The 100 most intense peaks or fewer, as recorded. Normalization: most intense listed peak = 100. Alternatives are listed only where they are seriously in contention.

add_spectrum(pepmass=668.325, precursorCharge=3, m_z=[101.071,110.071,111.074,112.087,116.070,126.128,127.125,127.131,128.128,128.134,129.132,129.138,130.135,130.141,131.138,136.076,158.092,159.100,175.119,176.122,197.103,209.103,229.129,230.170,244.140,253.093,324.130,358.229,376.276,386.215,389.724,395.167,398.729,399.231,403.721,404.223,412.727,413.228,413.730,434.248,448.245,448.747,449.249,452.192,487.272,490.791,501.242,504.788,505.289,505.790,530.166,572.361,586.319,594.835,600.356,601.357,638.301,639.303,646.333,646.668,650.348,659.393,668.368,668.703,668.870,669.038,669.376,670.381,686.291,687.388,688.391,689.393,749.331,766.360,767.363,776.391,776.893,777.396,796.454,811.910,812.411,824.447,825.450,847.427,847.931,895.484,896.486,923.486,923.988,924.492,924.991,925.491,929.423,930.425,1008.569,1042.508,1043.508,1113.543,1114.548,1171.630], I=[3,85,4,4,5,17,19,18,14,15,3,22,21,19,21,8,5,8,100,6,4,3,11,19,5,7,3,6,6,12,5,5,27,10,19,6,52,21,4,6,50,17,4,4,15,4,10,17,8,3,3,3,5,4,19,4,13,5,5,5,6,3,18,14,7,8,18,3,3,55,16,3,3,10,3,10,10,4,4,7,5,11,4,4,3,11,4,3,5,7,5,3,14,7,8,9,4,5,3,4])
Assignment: [TMT6plex]-EAAVSHAGS[Phospho]MHRERR, probability 0.90
Mods: a TMT 6/10/11-plex tag on the N-terminus and phosphorylation on S9; Intensity explained: 61%; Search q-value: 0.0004; Protein match: Nck-associated protein 1 (Nckap1, P55161); Protein positions: 329-343; Observed mass: 2001.953 Da
What each peak is: y1 at 175.119, b4 at 600.356, b5 at 687.388, b6 at 824.447, b6^2 at 412.727, b7 at 895.484, b7^2 at 448.245, y1-17 at 158.092, b6-18^2 at 403.721, a4 at 572.361, a5 at 659.393, a6 at 796.454, internal-HA at 209.103, immonium H at 110.071, immonium R-17 at 112.087, intact tag at 230.170, tag reporter at 126.128, tag reporter at 127.125, tag reporter at 127.131, tag reporter at 128.128, tag reporter at 128.134, tag reporter at 129.132, tag reporter at 129.138, tag reporter at 130.135, tag reporter at 130.141, tag reporter at 131.138, immonium H isotope at 111.074, y1 isotope at 176.122, b6-18^2 isotope at 404.223, b6^2 isotope at 413.228, b6^2 2nd isotope at 413.730, b7^2 isotope at 448.747, b7^2 2nd isotope at 449.249, b4 isotope at 601.357, b5 isotope at 688.391, b5 2nd isotope at 689.393, b6 isotope at 825.450, b7 isotope at 896.486

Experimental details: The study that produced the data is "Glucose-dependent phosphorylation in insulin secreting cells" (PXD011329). The origin of the sample is Rattus norvegicus. Experimental condition: strain: INS-1E; material: cell lysate; medium: Krebs-Ringer bicarbonate HEPES buffer; extract: TiO2 phosphopeptide-enriched; multiplexed conditions: high glucose 16.7 mM and low glucose 2.5 mM at 5, 30 and 60 min. Protease used: trypsin. Acquired on LTQ Orbitrap Elite.